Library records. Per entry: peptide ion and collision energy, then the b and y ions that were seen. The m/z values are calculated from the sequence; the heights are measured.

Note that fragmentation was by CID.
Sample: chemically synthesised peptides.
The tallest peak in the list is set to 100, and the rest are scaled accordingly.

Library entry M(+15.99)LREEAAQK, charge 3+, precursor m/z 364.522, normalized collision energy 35
147.113 17 [y1]
209.126 11 [y4++]
273.648 6 [y5++]
275.171 11 [y2]
338.169 44 [y6++]
346.208 100 [y3]
373.679 6 [b6++]
409.197 11 [b7++]
416.220 33 [y7++]
417.246 44 [y4]
472.762 39 [y8++]
473.227 28 [b8++]
546.288 6 [y5]

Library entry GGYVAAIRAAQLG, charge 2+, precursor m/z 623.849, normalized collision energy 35
189.123 3 [y2]
278.114 2 [b3]
317.182 13 [y3]
377.182 3 [b4]
388.219 2 [y4]
448.219 5 [b5]
459.256 5 [y5]
465.761 5 [b10++]
485.296 1 [y10++]
519.256 12 [b6]
529.791 70 [b11++]
566.827 4 [y11++]
586.333 100 [b12++]
595.338 8 [y12++]
615.357 7 [y6]
632.340 6 [b7]
728.441 10 [y7]
788.441 11 [b8]
799.478 9 [y8]
859.478 8 [b9]
870.516 9 [y9]
930.516 40 [b10]
1058.574 28 [b11]

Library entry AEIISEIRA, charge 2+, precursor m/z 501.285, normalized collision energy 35
201.087 26 [b2]
246.156 9 [y2]
314.171 40 [b3]
359.240 15 [y3]
401.245 24 [y7++]
427.255 36 [b4]
456.761 100 [b8++]
465.766 2 [y8++]
488.283 18 [y4]
514.287 5 [b5]
575.315 78 [y5]
643.330 8 [b6]
688.399 55 [y6]
756.414 7 [b7]
801.483 43 [y7]

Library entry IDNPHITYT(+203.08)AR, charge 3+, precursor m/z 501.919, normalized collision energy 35
229.118 22 [b2]
289.140 2 [b5++]
343.161 6 [b3]
345.682 6 [b6++]
396.206 3 [b7++]
464.243 2 [y6++]
532.772 34 [y7++]
550.283 2 [y3]
577.273 5 [b5]
581.299 32 [y8++]
629.801 7 [b9++]
638.320 63 [y9++]
690.357 3 [b6]
695.833 100 [y10++]
713.346 4 [y4]
814.394 6 [y5]
927.478 1 [y6]

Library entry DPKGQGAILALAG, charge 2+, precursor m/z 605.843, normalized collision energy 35
260.160 3 [y3]
331.198 2 [y4]
341.182 3 [b3]
440.748 3 [b9++]
444.282 5 [y5]
476.267 26 [b10++]
499.803 1 [y11++]
526.262 5 [b5]
532.809 49 [b11++]
548.330 6 [y12++]
557.366 5 [y6]
568.327 100 [b12++]
583.283 5 [b6]
654.321 7 [b7]
685.424 2 [y8]
767.405 9 [b8]
813.483 2 [y9]
870.504 2 [y10]
880.489 7 [b9]
951.526 14 [b10]
1064.610 4 [b11]

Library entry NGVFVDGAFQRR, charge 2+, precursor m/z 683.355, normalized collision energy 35
271.140 18 [b3]
331.220 1 [y2]
367.706 100 [y6++]
418.208 6 [b4]
425.220 3 [y7++]
459.279 1 [y3]
474.754 3 [y8++]
517.277 4 [b5]
548.288 4 [y9++]
597.823 6 [y10++]
606.347 2 [y4]
626.333 5 [y11++]
632.304 22 [b6]
677.384 2 [y5]
734.406 94 [y6]
849.433 3 [y7]
948.501 1 [y8]
1035.489 3 [b10]
1095.569 1 [y9]
1191.591 8 [b11]

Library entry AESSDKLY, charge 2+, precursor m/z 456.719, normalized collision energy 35
182.081 26 [y1]
201.087 42 [b2]
269.647 2 [y4++]
288.119 6 [b3]
295.165 3 [y2]
356.679 3 [y6++]
366.182 2 [b7++]
375.151 1 [b4]
421.201 4 [y7++]
423.260 3 [y3]
490.178 2 [b5]
538.287 4 [y4]
618.273 6 [b6]
625.319 11 [y5]
712.351 100 [y6]
731.357 47 [b7]